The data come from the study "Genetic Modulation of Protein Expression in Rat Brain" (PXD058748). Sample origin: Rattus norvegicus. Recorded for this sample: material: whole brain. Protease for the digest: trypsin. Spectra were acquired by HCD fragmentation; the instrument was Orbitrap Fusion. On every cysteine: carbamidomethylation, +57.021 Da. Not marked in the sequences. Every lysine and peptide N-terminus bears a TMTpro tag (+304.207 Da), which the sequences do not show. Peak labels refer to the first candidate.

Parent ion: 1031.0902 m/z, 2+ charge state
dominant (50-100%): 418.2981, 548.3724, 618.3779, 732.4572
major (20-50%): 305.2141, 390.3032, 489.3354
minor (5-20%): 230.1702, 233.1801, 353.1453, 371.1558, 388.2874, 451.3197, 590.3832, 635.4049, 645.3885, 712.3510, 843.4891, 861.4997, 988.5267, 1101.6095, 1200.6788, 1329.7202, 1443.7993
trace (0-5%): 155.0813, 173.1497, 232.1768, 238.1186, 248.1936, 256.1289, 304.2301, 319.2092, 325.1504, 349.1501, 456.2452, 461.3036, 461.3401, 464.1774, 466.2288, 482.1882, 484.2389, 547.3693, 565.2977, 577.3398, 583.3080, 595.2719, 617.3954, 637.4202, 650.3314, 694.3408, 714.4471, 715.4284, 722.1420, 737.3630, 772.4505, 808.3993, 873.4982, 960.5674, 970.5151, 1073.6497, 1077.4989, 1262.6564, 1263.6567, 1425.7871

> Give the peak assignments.
451.3197 -> y1 | 548.3724 -> y2 | 635.4049 -> y3 | 732.4572 -> y4 | 861.4997 -> y5 | 960.5674 -> y6 | 1073.6497 -> y7 | 1443.7993 -> y11 | 418.2981 -> b1 | 489.3354 -> b2 | 618.3779 -> b3 | 715.4284 -> b4 | 772.4505 -> b5 | 873.4982 -> b6 | 988.5267 -> b7 | 1101.6095 -> b8 | 1200.6788 -> b9 | 1329.7202 -> b10 | 617.3954 -> y3-H2O | 714.4471 -> y4-H2O | 843.4891 -> y5-H2O | 1425.7871 -> y11-H2O | 970.5151 -> b7-H2O | 390.3032 -> a1 | 461.3401 -> a2 | 590.3832 -> a3 | 155.0813 -> internal PG | 238.1186 -> internal PGT-H2O | 256.1289 -> internal PGT | 371.1558 -> internal PGTD | 484.2389 -> internal PGTDL | 583.3080 -> internal PGTDLV | 305.2141 -> tag ion

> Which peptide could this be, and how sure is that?
1. LAEPGTDLVEPSPK 99%
Likely interfering peptide: ESESAPGDFSLSVK, charge 2, m/z 1031.05; its peaks: 637.4202 -> y3 | 650.3314 -> b3 | 737.3630 -> b4 | 808.3993 -> b5 | 1077.4989 -> b8